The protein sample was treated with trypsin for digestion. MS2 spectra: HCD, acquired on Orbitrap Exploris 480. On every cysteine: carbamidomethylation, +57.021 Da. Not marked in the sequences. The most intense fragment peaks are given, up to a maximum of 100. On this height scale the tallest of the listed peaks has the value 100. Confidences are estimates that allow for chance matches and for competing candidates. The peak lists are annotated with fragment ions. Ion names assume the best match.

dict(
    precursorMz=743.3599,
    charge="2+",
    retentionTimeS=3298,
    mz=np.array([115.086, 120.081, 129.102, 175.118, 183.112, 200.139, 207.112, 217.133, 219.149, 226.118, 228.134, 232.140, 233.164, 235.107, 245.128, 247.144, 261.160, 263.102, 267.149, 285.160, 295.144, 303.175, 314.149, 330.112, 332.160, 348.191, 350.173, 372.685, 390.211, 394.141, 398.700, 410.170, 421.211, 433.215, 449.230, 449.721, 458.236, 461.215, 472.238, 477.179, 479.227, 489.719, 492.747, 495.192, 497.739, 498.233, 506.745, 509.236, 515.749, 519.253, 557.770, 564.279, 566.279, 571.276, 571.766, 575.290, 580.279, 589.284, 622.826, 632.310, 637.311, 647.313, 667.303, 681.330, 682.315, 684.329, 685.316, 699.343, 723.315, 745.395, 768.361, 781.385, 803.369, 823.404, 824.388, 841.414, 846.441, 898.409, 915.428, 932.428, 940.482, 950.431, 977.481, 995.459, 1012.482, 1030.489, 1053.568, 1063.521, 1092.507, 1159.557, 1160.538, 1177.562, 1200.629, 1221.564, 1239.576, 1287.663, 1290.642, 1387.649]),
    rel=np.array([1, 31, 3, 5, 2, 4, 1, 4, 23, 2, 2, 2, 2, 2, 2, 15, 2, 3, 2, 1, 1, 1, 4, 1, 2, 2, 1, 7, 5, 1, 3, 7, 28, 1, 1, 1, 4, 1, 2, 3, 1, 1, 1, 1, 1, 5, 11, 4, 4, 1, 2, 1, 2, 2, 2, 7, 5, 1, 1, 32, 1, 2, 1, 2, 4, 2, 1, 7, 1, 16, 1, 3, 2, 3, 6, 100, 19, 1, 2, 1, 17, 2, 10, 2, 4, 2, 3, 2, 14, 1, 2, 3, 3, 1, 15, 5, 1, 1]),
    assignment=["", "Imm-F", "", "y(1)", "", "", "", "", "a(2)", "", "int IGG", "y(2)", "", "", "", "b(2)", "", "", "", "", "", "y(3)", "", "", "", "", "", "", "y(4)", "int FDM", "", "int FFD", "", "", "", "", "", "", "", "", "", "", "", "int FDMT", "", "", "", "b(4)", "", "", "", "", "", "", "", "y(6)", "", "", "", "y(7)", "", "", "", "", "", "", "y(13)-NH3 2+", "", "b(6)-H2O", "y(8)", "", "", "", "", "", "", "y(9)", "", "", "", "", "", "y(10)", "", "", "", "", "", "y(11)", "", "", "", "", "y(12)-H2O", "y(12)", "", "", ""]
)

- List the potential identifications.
  VFFDMTIGGQSAGR
Assignment confidence: high, 99%

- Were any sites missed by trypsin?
  There are none.